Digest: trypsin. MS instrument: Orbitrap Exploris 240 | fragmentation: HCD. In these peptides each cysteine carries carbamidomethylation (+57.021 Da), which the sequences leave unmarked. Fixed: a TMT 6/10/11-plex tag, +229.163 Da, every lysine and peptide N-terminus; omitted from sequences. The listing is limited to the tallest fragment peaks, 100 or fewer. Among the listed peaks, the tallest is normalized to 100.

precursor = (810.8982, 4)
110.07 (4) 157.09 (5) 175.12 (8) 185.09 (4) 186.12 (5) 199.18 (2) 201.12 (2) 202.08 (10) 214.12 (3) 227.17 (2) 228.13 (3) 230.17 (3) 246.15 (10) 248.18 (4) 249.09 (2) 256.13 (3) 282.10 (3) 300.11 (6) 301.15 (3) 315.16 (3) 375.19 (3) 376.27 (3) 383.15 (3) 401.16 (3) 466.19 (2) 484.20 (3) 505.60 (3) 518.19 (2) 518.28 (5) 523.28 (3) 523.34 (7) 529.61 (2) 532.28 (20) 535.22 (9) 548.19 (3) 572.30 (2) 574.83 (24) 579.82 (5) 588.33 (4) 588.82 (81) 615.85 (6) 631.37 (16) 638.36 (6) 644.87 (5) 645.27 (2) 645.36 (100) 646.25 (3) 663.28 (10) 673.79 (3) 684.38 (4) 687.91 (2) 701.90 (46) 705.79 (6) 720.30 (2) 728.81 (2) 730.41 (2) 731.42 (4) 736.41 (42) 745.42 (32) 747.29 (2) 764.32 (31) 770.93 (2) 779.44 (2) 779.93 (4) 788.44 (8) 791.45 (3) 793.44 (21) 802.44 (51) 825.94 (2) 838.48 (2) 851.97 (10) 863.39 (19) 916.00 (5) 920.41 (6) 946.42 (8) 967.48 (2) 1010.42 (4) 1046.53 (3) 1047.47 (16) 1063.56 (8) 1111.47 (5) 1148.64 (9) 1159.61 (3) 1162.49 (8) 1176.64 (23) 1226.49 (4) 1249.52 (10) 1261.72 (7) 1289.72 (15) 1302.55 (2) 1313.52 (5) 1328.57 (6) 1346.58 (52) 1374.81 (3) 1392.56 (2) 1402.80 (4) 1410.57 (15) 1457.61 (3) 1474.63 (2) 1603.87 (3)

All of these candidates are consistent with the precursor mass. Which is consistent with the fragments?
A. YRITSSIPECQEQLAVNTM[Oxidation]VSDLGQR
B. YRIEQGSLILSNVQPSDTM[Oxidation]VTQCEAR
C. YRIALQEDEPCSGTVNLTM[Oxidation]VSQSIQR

Chosen: B (YRIEQGSLILSNVQPSDTM[Oxidation]VTQCEAR). The counts of b and y ions that match are 2 for A, 27 for B and 1 for C.

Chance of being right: 0.99
Ion assignments: {"y1 +R": 175.12, "y2 +A": 246.15, "y3 +E": 375.19, "y4 +C": 535.22, "y5 +Q": 663.28, "y6 +T": 764.32, "y7 +V": 863.39, "y8 +M[Oxidation]": 1010.42, "y9 +T": 1111.47, "y10 +D": 1226.49, "y11 +S": 1313.52, "y12 +P": 1410.57, "y12(2+)": 705.79, "b4": 791.45, "b7 +QGS": 1063.56, "b7(2+)": 532.28, "b8 +L": 1176.64, "b8(2+)": 588.82, "b9 +I": 1289.72, "b9(2+)": 645.36, "b10 +L": 1402.80, "b10(2+)": 701.90, "b11(2+) +S": 745.42, "b12 +N": 1603.87, "b12(2+)": 802.44, "b13(2+) +V": 851.97, "b14(2+) +Q": 916.00, "y4-NH3": 518.19, "y5-H2O": 645.27, "y5-NH3": 646.25, "y6-NH3": 747.29, "y8-CH4SO": 946.42, "y9-CH4SO": 1047.47, "y10-CH4SO": 1162.49, "y11-CH4SO": 1249.52, "y12-CH4SO": 1346.58, "y12-H2O": 1392.56, "y12-CH4SO(2+)": 673.79, "y13-CH4SO": 1474.63, "b7-NH3": 1046.53, "b7-H2O(2+)": 523.28, "b8-NH3": 1159.61, "b8-H2O(2+)": 579.82, "b11-H2O(2+)": 736.41, "b12-H2O(2+)": 793.44, "a8": 1148.64, "a9": 1261.72, "a10": 1374.81, "int. PS-CO": 157.09, "int. PS": 185.09, "int. NV-CO": 186.12, "int. LI-CO": 199.18, "int. SL": 201.12, "int. SN": 202.08, "int. NV": 214.12, "int. LI": 227.17, "int. VQ": 228.13, "int. TM[Oxidation]": 249.09, "int. PSD-H2O": 282.10, "int. PSD": 300.11, "int. SNV": 301.15, "int. LSN": 315.16, "int. PSDT": 401.16, "int. PSDTM[Oxidation]": 548.19, "cleaved tag": 230.17}